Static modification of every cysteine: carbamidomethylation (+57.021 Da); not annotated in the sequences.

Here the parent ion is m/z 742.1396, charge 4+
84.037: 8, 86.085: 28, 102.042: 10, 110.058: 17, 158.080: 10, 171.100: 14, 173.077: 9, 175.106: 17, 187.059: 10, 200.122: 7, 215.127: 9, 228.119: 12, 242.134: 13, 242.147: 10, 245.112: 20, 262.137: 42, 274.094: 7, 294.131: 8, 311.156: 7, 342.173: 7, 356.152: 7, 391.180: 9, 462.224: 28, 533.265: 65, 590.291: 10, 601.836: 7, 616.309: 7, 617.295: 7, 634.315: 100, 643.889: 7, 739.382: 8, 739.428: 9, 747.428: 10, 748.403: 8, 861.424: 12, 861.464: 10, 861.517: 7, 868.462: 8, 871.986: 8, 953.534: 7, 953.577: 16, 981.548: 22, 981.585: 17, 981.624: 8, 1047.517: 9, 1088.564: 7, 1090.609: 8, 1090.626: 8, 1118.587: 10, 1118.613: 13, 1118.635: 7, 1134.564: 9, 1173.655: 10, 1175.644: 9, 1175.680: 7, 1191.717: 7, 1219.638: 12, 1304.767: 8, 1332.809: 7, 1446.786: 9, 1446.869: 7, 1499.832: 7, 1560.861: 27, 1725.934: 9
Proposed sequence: LGAVQNRLEHTINNLSASGENLTAAESR, 80%; alternatively LGAVQNRLEHTINNLGASSENLTAAESR, 10%
Annotation, taking the likeliest candidate: 634.315 is y6; 533.265 is y5; 462.224 is y4; 981.548 is b9; 1118.613 is b10; 1219.638 is b11; 242.147 is b3; 739.428 is b7; 1446.786 is b13; 1047.517 is y10; 1090.609 is a10; 871.986 is b16-18^2; 617.295 is y6-17; 616.309 is y6-18

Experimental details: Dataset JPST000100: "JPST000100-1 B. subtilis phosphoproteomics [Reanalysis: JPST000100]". The sample derives from Bacillus subtilis. The sample: extract: phosphopeptide enrichment. enzyme=trypsin. Instrument for these spectra: TripleTOF 5600.